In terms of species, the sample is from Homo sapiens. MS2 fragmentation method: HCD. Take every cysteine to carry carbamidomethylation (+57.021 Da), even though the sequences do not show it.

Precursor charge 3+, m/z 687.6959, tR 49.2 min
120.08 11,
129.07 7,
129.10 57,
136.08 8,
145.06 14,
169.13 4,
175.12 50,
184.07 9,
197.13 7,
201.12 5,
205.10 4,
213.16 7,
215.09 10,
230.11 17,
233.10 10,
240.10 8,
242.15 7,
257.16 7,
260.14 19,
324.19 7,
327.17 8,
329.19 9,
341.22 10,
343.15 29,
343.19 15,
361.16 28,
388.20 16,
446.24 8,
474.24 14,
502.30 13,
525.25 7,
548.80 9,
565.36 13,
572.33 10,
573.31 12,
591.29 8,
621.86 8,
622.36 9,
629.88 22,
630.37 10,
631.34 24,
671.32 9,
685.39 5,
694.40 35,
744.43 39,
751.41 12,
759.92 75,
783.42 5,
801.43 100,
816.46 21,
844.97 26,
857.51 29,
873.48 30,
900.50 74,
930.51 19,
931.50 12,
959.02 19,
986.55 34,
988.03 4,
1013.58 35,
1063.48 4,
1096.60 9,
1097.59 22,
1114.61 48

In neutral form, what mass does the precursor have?
2060.066 Da. Working: subtract the proton mass 1.00728 from the m/z, then multiply by 3.

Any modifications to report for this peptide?
No, nothing to report.

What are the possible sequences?
SGGGGGGLMEEMNKLLAKRR (99%)

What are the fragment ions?
145.06,b2
175.12,y1
184.07,b3-H2O
525.25,b8-H2O
565.36,y9++
629.88,y10++
685.39,y11-H2O++
694.40,y11++
751.41,y12-NH3++
759.92,y12++
816.46,y13++
844.97,y14++
873.48,y15++
930.51,y17++
959.02,y18++

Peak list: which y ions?
y1, y9, y10, y11, y12, y13, y14, y15, y17 and y18.